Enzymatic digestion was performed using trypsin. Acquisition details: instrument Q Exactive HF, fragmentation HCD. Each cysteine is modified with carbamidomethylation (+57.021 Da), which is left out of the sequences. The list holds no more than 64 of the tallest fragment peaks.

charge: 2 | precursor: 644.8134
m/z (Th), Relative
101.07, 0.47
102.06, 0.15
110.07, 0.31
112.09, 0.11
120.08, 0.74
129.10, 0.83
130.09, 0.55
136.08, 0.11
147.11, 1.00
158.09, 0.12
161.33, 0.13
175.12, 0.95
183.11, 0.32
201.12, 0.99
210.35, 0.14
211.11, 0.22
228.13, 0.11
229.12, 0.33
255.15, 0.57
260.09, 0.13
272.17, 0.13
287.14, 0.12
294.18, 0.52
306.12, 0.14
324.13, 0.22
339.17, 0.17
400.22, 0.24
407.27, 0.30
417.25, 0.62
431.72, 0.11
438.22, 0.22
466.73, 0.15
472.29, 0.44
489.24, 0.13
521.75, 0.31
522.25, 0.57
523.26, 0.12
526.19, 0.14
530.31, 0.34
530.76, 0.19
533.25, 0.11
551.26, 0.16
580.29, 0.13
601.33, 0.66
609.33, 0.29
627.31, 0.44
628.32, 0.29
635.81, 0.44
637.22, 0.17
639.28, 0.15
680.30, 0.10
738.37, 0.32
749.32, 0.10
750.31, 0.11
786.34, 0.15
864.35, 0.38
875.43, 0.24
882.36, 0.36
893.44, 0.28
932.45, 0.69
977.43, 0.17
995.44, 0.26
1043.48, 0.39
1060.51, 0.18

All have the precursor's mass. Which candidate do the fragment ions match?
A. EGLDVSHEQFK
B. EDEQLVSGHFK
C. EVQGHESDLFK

C, i.e. EVQGHESDLFK.

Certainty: firm
Fragment annotation: {"Imm-Q": 101.07, "a1": 102.06, "Imm-H": 110.07, "Imm-F": 120.08, "y1-H2O": 129.10, "y1-NH3": 130.09, "y1": 147.11, "a2": 201.12, "b2-H2O": 211.11, "internal VQ": 228.13, "b2": 229.12, "y2": 294.18, "internal GHE-H2O": 306.12, "internal GHE": 324.13, "b3-H2O": 339.17, "y3": 407.27, "y7++": 438.22, "y8++": 466.73, "y9-H2O++": 521.75, "y9-NH3++": 522.25, "a5": 523.26, "y9++": 530.76, "b5-H2O": 533.25, "b5": 551.26, "y10++": 580.29, "y5": 609.33, "p-H2O++": 635.81, "b6": 680.30, "y6": 738.37, "b7-H2O": 749.32, "b7-NH3": 750.31, "b8-H2O": 864.35, "y7": 875.43, "b8": 882.36, "y8": 932.45, "b9-H2O": 977.43, "b9": 995.44, "y9-NH3": 1043.48, "y9": 1060.51}